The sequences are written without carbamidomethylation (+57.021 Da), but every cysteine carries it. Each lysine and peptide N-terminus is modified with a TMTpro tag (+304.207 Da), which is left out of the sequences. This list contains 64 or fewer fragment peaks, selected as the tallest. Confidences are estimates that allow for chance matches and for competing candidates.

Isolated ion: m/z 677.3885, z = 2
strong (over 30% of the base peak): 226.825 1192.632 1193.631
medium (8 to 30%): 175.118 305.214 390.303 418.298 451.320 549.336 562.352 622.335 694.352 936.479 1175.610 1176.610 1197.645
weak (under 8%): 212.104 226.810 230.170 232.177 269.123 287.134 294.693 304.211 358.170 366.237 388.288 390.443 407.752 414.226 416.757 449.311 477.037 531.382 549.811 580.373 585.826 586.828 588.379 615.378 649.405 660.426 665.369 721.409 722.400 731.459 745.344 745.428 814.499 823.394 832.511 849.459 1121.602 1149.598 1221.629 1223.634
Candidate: LIEATFAER (0.99)
Modified residues: only the fixed ones
Molecular formula: C55[13C]7H101N13[15N]2O18
Calculated monoisotopic mass: 1352.7625 Da
Share of listed intensity explained: 24%
Backbone bonds with an ion: 6 of 8
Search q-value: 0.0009
Fragment annotation: 175.12 = y1+, 694.35 = y6+, 823.39 = y7+, 936.48 = y8+, 418.30 = b1+, 531.38 = b2+, 660.43 = b3+, 731.46 = b4+, 832.51 = b5+, 287.13 = y2-NH3+, 358.17 = y3-NH3+, 814.50 = b5-H2O+, 390.30 = a1+, 305.21 = cleaved tag

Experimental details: Proteins were digested with trypsin. Spectra were acquired on Orbitrap Fusion Lumos.